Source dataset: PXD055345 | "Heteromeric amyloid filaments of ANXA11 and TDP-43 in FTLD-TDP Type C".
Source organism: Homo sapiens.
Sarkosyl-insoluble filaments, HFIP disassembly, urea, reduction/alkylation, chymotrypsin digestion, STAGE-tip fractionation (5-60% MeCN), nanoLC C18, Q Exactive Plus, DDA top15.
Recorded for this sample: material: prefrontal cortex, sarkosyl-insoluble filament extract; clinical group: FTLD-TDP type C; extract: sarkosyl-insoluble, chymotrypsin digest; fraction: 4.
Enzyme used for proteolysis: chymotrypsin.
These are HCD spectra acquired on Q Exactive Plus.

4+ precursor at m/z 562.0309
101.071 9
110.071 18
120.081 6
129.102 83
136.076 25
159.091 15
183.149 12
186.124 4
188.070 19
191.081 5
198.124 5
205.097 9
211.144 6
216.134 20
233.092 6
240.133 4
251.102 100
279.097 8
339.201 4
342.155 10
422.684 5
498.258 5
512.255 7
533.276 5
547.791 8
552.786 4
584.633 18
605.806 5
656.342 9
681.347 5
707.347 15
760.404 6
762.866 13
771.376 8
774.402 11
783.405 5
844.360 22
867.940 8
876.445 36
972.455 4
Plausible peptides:
- DYSKPIQGQQKKPFEEHW | 90%
PTMs: none; Molecular formula: C103H149N27O30; Monoisotopic mass: 2244.0964 Da; Mass error: -0.8 ppm; Measured neutral mass: 2244.094 Da; Order not fixed by the main ion series: S3-K4, P5-I6, G8-K11, P13-E16
Interpreted peaks: 205.097 y1, 342.155 y2, 844.360 y6, 422.684 y6++, 972.455 y7, 707.347 y11++, 771.376 y12++, 876.445 y14++, 584.633 y14+++, 656.342 y16+++, 533.276 y17++++, 279.097 b2, 605.806 y9-H2O++, 762.866 y12-NH3++, 251.102 a2, 183.149 internal PI-CO, 198.124 internal SK-H2O, 211.144 internal PI, 216.134 internal SK, 339.201 internal PIQ, 101.071 imm Q, 110.071 imm H, 120.081 imm F, 136.076 imm Y, 159.091 imm W